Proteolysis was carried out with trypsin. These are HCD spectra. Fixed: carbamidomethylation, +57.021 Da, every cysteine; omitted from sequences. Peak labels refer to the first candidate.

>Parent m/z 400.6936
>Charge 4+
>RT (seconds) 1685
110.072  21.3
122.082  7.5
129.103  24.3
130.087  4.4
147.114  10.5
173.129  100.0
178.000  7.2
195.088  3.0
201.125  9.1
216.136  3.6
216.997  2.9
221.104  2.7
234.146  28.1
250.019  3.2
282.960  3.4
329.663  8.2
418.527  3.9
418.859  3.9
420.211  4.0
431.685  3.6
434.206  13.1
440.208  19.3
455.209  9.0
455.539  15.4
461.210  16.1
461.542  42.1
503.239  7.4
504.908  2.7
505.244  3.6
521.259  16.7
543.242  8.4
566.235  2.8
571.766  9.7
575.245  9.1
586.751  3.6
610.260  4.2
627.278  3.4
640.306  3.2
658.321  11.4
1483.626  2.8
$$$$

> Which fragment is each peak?
147.114 → y1 +K
234.146 → y2 +S
420.211 → y4 +GE
521.259 → y5 +T
658.321 → y6 +H
329.663 → y6²⁺
503.239 → y9²⁺ +M(ox)SI
571.766 → y10²⁺ +H
504.908 → y13³⁺ +LQE
201.125 → b2 +SL
129.103 → y1-H2O
130.087 → y1-NH3
216.136 → y2-H2O
640.306 → y6-H2O
173.129 → a2
110.072 → immonium H
505.244 → y13³⁺ 13C

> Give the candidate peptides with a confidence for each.
SLQEHM(ox)SIHTGESK - 0.99

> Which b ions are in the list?
b2.

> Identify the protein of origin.
Zinc finger and BTB domain-containing protein 11 (ZBTB11, O95625), residues 721 to 734.

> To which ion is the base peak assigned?
m/z 173.129 corresponds to a2, i.e. the first 2 residues (SL), charge 1+, minus CO.

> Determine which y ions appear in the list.
y1, y2, y4, y5, y6, y9, y10 and y13.